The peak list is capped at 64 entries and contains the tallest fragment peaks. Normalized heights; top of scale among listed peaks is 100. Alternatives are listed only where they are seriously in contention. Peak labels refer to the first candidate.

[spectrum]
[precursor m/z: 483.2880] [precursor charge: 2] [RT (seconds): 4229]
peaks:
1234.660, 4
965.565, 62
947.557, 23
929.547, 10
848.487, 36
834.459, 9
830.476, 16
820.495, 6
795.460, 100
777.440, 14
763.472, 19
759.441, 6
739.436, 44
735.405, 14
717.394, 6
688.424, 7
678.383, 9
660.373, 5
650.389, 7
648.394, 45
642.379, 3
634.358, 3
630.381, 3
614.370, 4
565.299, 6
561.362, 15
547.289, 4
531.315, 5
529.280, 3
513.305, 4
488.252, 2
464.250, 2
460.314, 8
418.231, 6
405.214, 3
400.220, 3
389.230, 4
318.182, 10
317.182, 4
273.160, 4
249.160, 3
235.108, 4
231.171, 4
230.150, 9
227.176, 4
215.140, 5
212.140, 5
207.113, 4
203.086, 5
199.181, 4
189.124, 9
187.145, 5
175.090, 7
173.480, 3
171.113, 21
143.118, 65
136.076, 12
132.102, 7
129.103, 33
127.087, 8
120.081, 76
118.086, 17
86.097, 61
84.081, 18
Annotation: 118.09 = y1; 231.17 = y2; 460.31 = y4; 561.36 = y5; 648.39 = y6; 795.46 = y7; 171.11 = b2; 318.18 = b3; 405.21 = b4; 634.36 = b6; 735.41 = b7; 848.49 = b8; 630.38 = y6-H2O; 389.23 = y7-H2O²⁺; 488.25 = b5-H2O; 717.39 = b7-H2O; 830.48 = b8-H2O; 143.12 = a2; 820.50 = a8; 965.57 = prec; 187.15 = internal TL-CO; 207.11 = internal FS-CO; 212.14 = internal TK-H2O; 215.14 = internal TL; 230.15 = internal TK; 235.11 = internal FS; 317.18 = internal STK; 418.23 = internal STKT; 464.25 = internal FSTK; 84.08 = immonium K-NH3; 86.10 = immonium L/I; 120.08 = immonium F
Putative IDs: {"GLFSTKTLV": "near certain, 99%"}
Elemental formula: C45H76N10O13; Theoretical neutral mass: 964.5593 Da; Bond coverage: 7 of 8; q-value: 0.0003; Precursor neutral mass: 964.561 Da; Order taken from the database: G1-L2

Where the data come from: organism=Homo sapiens. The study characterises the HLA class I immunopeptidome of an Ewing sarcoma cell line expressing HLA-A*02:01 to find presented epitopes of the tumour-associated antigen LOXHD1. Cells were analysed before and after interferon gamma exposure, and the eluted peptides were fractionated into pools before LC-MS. Sample details: run type: fraction series; strain: SK-N-MC expressing HLA-A*02:01; material: cells; health: Ewing sarcoma; treatment: untreated; extract: HLA class I peptides (bb7.2 immunoprecipitation); fraction: 6. Protease treatment was omitted before the peptides were measured. MS instrument: Orbitrap Fusion.